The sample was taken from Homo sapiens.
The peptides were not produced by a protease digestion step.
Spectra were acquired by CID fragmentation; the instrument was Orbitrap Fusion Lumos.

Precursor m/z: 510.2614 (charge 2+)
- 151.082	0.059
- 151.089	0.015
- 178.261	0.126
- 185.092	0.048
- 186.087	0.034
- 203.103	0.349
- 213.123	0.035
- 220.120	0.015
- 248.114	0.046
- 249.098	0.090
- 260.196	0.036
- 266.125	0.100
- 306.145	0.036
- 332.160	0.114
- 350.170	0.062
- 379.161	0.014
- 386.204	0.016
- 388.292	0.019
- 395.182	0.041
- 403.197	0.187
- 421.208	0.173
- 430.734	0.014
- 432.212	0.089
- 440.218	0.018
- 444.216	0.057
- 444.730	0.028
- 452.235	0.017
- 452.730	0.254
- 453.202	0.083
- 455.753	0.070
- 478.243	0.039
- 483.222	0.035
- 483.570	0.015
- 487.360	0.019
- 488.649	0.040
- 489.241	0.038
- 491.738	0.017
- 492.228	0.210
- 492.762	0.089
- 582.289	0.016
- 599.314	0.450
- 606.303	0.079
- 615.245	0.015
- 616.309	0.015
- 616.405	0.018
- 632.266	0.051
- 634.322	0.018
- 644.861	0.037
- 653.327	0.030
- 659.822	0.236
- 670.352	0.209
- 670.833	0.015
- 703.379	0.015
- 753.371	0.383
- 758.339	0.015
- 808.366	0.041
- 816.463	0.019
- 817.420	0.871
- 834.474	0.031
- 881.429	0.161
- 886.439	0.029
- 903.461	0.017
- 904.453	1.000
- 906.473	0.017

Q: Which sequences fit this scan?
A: KEQNVAFSP (0.99)

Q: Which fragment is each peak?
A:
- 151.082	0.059 [?]
- 151.089	0.015 [?]
- 178.261	0.126 [?]
- 185.092	0.048 [y2-H2O]
- 186.087	0.034 [?]
- 203.103	0.349 [y2]
- 213.123	0.035 [?]
- 220.120	0.015 [?]
- 248.114	0.046 [?]
- 249.098	0.090 [?]
- 260.196	0.036 [?]
- 266.125	0.100 [?]
- 306.145	0.036 [internal AFS]
- 332.160	0.114 [y3-H2O]
- 350.170	0.062 [y3]
- 379.161	0.014 [?]
- 386.204	0.016 [b3]
- 388.292	0.019 [?]
- 395.182	0.041 [?]
- 403.197	0.187 [y4-H2O]
- 421.208	0.173 [y4]
- 430.734	0.014 [?]
- 432.212	0.089 [?]
- 440.218	0.018 [?]
- 444.216	0.057 [b8-NH3²⁺]
- 444.730	0.028 [?]
- 452.235	0.017 [?]
- 452.730	0.254 [b8²⁺]
- 453.202	0.083 [?]
- 455.753	0.070 [?]
- 478.243	0.039 [?]
- 483.222	0.035 [b4-NH3]
- 483.570	0.015 [?]
- 487.360	0.019 [?]
- 488.649	0.040 [?]
- 489.241	0.038 [?]
- 491.738	0.017 [?]
- 492.228	0.210 [?]
- 492.762	0.089 [?]
- 582.289	0.016 [b5-NH3]
- 599.314	0.450 [b5]
- 606.303	0.079 [?]
- 615.245	0.015 [?]
- 616.309	0.015 [y6-H2O]
- 616.405	0.018 [?]
- 632.266	0.051 [?]
- 634.322	0.018 [y6]
- 644.861	0.037 [?]
- 653.327	0.030 [b6-NH3]
- 659.822	0.236 [?]
- 670.352	0.209 [b6]
- 670.833	0.015 [?]
- 703.379	0.015 [?]
- 753.371	0.383 [?]
- 758.339	0.015 [?]
- 808.366	0.041 [?]
- 816.463	0.019 [?]
- 817.420	0.871 [b7]
- 834.474	0.031 [?]
- 881.429	0.161 [?]
- 886.439	0.029 [b8-H2O]
- 903.461	0.017 [?]
- 904.453	1.000 [b8]
- 906.473	0.017 [?]

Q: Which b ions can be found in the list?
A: b3, b5, b6, b7 and b8.

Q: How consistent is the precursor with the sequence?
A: theoretical_mz=510.2615; error=-0.1 ppm.

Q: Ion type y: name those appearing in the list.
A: y2, y3, y4 and y6.